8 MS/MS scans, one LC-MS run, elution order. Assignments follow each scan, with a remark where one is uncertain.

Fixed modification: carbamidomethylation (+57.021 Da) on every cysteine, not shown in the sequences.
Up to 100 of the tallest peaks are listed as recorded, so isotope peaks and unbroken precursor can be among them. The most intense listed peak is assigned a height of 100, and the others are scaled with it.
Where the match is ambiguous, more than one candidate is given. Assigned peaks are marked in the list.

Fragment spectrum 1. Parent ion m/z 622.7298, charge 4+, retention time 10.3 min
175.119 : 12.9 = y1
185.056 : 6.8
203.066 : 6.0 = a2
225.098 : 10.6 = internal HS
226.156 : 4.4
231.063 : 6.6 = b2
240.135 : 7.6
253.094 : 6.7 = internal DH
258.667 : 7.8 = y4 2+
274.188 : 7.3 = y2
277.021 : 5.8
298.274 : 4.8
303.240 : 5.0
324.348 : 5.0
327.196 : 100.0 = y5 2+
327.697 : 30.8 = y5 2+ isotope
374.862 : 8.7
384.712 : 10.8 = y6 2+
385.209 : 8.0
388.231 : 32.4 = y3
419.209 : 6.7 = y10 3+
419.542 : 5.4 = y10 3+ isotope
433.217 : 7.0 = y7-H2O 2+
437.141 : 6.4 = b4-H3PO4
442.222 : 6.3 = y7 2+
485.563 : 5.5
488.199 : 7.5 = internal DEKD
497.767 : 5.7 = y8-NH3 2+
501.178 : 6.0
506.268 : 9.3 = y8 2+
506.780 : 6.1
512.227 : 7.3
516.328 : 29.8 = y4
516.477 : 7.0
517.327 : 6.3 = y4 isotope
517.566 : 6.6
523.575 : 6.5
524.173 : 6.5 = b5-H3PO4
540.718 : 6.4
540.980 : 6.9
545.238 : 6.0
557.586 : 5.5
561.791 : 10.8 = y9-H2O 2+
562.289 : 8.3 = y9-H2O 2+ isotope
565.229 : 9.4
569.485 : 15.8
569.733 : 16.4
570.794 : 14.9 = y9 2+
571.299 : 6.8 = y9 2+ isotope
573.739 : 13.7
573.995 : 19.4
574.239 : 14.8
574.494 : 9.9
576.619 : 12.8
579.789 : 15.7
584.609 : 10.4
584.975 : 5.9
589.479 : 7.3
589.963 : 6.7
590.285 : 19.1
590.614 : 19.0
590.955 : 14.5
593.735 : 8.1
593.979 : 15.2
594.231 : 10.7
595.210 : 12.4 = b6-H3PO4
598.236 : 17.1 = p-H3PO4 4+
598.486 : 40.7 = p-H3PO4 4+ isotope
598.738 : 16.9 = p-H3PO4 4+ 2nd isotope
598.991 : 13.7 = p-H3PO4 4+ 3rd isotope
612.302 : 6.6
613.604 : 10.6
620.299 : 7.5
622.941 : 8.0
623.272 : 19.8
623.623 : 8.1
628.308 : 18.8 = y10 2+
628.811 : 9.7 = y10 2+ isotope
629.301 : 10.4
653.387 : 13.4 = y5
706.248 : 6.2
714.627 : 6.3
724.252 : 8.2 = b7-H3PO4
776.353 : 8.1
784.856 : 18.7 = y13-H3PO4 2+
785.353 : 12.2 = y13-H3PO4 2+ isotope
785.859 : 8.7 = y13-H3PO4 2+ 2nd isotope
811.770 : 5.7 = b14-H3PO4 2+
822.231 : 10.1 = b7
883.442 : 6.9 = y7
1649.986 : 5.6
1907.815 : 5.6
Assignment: DDS(+79.97)HSAEDS(+79.97)EDEKDDHKNVR
Probability correct: 55%
Alternative assignments: DDSHS(+79.97)AEDS(+79.97)EDEKDDHKNVR (45%)
Same sequence; the site is what is uncertain.

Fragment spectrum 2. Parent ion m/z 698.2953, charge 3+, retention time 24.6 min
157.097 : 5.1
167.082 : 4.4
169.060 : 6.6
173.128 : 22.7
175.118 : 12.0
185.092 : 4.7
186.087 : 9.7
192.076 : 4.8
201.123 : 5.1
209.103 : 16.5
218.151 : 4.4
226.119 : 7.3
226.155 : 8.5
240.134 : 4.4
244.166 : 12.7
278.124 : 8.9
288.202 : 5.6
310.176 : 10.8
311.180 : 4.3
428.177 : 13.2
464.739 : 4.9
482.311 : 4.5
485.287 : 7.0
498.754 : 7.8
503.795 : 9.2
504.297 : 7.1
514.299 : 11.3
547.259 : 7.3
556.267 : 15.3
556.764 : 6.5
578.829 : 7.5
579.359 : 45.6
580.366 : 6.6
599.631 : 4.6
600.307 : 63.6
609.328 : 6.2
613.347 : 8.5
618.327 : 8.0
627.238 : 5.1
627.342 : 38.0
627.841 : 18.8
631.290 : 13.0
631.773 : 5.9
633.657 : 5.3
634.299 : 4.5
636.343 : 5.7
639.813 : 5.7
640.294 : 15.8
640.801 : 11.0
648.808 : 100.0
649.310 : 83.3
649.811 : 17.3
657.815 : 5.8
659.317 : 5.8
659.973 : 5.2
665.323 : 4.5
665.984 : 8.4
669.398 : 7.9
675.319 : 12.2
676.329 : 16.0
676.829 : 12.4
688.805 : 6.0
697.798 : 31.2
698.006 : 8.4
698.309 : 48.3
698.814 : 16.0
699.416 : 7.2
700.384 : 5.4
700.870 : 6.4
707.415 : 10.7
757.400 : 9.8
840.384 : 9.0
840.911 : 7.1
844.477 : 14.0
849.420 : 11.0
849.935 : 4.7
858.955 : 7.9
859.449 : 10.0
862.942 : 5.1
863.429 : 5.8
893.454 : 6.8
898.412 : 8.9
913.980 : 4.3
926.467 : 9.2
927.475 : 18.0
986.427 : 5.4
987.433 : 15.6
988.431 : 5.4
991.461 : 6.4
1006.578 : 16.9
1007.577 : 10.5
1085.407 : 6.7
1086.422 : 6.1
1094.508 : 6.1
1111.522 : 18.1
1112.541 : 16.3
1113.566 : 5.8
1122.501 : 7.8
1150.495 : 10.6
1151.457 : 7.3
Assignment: not identified

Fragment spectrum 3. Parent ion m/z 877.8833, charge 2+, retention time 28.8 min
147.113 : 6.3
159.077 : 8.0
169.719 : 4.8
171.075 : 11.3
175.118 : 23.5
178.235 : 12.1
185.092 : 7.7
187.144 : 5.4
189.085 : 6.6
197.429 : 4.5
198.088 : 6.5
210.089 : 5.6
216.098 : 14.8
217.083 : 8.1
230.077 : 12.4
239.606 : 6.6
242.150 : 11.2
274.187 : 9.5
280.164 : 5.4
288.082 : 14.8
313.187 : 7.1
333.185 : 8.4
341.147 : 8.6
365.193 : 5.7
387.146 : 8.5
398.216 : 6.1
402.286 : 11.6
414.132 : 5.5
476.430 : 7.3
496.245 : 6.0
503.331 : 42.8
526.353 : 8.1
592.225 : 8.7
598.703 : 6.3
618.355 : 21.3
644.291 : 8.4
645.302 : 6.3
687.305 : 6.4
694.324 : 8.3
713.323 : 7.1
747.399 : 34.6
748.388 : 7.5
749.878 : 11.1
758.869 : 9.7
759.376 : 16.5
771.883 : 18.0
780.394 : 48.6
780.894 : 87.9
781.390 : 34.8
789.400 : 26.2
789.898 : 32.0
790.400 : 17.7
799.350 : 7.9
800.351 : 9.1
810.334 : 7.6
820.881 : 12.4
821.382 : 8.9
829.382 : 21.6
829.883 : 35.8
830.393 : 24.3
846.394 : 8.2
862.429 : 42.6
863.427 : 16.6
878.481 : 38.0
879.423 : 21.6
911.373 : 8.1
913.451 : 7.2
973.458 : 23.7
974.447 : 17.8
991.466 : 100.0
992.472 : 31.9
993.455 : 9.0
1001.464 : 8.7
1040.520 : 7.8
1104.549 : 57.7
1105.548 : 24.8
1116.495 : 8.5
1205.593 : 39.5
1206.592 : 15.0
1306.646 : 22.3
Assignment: unassigned

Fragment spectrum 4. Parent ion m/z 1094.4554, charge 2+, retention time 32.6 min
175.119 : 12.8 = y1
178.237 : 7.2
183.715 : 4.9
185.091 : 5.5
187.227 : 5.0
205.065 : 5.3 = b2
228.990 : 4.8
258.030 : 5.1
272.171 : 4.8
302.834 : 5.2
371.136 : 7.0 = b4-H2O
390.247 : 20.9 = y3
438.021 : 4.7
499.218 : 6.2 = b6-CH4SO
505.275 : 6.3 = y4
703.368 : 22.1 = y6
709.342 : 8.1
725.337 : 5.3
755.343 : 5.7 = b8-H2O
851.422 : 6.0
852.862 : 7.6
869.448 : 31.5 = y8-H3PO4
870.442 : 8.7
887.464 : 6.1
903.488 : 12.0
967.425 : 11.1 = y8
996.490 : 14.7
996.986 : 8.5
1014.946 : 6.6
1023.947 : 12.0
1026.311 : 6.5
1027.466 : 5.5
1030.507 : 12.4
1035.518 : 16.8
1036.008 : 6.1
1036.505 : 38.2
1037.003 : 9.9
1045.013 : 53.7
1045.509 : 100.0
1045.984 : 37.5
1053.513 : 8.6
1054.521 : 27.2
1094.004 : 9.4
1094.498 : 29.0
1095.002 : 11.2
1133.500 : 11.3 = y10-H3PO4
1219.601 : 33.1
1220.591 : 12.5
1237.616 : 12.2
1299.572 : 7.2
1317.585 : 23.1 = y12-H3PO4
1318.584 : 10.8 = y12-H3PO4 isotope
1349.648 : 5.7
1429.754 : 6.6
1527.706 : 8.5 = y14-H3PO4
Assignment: M(+15.99)GPSSSPIPSPS(+79.97)PS(+79.97)PTDSKR
Probability correct: 70%
Alternative assignments: M(+15.99)GPSSSPIPS(+79.97)PSPS(+79.97)PTDSKR (10%); other (20%)
Same sequence; the site is what is uncertain.

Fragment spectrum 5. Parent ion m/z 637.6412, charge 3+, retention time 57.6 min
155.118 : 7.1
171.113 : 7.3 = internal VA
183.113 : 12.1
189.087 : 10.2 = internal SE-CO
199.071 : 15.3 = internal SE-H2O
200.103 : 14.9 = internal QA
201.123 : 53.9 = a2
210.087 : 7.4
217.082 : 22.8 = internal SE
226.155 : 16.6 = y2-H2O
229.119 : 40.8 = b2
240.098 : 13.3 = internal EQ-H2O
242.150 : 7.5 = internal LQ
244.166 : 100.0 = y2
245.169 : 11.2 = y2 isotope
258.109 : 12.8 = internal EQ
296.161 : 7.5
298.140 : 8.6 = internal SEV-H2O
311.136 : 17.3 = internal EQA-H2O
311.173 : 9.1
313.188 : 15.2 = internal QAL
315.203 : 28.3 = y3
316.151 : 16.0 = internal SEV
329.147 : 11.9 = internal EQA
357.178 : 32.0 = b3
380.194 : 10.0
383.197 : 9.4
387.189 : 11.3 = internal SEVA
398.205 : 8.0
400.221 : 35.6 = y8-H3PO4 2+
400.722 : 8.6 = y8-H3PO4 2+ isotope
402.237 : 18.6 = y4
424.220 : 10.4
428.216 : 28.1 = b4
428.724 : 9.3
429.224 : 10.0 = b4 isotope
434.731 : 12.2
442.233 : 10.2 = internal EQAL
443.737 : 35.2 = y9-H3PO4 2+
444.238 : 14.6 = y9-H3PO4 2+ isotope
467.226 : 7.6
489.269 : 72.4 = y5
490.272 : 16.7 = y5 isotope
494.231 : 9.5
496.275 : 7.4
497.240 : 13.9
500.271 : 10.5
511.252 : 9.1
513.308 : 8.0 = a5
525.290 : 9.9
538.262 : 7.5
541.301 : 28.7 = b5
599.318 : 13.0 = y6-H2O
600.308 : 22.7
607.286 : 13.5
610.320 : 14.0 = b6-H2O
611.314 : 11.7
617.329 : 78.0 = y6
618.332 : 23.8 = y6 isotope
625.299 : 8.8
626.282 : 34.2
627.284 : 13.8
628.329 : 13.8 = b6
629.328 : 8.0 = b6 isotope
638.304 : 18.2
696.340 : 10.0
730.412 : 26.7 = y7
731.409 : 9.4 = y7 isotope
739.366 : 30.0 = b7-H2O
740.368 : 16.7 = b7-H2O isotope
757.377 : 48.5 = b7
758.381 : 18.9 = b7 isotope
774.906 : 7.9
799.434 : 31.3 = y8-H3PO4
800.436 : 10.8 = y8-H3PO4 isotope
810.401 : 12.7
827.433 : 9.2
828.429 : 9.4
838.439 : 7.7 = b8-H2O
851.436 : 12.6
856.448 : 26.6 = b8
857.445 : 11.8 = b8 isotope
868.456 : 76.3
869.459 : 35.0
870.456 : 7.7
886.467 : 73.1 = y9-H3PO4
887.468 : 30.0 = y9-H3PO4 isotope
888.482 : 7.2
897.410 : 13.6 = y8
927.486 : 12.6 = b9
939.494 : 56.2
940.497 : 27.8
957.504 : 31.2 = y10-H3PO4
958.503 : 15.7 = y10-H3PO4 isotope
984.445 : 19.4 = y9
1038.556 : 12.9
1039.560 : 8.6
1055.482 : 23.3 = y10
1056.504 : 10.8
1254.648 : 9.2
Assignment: VEQALSEVASS(+79.97)LQSSAPK
Probability correct: 99%

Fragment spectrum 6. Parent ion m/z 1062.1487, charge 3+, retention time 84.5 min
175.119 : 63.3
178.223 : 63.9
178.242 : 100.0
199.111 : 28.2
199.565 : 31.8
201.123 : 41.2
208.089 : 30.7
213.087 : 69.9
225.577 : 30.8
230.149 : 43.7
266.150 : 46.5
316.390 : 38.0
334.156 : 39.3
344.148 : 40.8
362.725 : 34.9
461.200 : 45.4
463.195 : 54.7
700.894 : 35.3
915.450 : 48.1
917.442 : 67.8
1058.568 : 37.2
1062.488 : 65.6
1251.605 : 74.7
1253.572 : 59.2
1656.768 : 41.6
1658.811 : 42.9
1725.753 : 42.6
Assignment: no reliable match

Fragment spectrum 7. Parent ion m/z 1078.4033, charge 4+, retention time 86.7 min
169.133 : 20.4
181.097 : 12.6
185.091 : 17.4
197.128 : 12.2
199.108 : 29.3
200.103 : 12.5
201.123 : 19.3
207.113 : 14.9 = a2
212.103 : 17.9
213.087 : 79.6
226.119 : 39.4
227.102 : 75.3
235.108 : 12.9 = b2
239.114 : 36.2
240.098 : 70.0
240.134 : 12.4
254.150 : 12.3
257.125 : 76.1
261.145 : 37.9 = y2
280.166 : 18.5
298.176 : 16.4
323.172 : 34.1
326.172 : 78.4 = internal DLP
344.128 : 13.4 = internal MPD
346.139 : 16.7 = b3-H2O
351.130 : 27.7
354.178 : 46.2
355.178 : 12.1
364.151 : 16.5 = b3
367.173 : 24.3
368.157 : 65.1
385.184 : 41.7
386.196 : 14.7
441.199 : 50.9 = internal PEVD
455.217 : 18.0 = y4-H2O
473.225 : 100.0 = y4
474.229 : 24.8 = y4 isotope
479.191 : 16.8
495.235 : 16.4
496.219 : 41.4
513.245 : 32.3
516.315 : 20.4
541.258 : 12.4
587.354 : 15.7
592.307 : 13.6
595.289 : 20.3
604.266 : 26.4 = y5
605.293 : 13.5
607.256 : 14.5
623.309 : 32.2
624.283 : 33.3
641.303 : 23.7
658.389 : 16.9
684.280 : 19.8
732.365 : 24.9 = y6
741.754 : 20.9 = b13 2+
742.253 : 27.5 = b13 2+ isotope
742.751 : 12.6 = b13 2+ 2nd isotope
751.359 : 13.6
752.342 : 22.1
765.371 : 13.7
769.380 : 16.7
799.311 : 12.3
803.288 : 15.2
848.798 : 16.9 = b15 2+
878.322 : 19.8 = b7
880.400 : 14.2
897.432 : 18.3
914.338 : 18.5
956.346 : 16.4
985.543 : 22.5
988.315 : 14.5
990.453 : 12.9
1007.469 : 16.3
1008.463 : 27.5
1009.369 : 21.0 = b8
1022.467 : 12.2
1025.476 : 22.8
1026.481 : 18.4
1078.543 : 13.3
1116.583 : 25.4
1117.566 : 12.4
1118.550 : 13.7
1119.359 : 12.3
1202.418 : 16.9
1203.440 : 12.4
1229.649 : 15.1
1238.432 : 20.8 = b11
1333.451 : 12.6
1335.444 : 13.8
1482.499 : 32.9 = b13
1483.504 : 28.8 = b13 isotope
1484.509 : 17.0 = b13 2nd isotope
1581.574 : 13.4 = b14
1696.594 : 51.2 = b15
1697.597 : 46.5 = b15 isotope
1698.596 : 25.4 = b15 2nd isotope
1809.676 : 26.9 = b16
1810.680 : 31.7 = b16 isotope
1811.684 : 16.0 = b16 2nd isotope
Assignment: FSEMMDHMGGDEDVDLPEVDGADDDSQDS(+79.97)DDEKMPDLE
Probability correct: 60%
Alternative assignments: FSEMMDHMGGDEDVDLPEVDGADDDS(+79.97)QDSDDEKMPDLE (30%)
Same sequence; the site is what is uncertain.

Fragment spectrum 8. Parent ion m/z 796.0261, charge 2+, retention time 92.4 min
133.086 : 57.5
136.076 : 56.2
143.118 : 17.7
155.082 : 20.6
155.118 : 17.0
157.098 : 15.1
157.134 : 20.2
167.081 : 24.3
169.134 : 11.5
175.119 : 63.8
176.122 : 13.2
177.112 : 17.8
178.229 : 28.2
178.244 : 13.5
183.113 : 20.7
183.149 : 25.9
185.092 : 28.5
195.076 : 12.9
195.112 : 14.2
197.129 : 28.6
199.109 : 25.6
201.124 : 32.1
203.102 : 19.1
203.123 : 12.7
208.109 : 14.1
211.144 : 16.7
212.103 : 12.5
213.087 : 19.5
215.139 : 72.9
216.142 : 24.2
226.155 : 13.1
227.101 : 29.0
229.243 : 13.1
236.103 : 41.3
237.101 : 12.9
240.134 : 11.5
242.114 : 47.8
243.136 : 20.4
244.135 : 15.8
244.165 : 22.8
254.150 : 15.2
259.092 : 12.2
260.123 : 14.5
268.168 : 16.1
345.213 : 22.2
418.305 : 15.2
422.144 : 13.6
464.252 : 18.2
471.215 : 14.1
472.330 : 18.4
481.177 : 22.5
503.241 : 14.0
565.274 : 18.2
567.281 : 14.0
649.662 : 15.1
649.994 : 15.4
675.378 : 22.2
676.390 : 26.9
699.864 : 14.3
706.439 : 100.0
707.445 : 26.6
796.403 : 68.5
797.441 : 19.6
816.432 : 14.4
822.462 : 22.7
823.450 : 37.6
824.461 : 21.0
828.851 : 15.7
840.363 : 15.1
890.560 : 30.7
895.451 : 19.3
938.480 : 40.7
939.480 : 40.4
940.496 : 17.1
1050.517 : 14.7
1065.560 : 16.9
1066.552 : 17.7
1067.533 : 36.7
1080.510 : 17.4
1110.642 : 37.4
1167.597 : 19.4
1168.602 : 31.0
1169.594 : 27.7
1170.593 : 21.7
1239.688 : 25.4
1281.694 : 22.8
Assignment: none found

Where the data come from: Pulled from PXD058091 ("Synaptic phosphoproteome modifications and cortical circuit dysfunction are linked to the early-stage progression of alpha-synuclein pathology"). The sample was obtained from Mus musculus. The sample: strain: C57; material: sensorimotor cortex homogenate; treatment: monomeric alpha-synuclein (control); time: 3 months post-injection; extract: phosphopeptide enrichment (PolyMAC). Digestion of the proteins employed trypsin. Recorded with HCD fragmentation (instrument: Orbitrap Fusion Lumos).